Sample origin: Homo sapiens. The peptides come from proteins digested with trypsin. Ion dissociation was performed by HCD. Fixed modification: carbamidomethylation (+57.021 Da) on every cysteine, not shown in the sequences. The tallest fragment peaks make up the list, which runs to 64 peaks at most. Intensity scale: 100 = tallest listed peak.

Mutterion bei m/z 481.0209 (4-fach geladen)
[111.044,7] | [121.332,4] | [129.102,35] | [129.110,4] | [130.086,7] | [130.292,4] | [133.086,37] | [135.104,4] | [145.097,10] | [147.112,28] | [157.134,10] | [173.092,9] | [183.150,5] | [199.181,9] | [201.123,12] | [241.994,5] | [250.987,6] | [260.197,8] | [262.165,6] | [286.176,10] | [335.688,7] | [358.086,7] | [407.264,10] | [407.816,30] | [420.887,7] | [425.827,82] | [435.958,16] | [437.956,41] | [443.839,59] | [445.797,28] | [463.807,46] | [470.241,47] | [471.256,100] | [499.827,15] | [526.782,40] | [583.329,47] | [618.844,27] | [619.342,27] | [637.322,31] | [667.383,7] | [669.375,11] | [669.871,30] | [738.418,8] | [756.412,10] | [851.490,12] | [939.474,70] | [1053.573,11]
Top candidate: KVQDLTALLSSKDDFIK (near certain)
Calculated monoisotopic mass: 1920.0568 Da
Explained intensity: 53%
Cleavages seen: 10 of 16
From protein: Caspase recruitment domain-containing protein 9 (CARD9, Q9H257)
Protein positions: 129-145
Taxon: Homo sapiens
Stretches of unproven order: K1-D4, S10-K12
Fragment annotation: 129.10 y1-H2O, 130.09 y1-NH3, 145.10 internal TA-CO, 147.11 y1, 173.09 internal TA, 201.12 internal LS, 260.20 y2, 286.18 internal LTA, 407.26 y3, 470.24 y8++, 471.26 b4, 526.78 y9++, 583.33 y10++, 618.84 y11++, 619.34 y11++ isotope, 637.32 y5, 667.38 b6-H2O, 669.38 y12++, 738.42 b7-H2O, 851.49 b8-H2O, 939.47 y8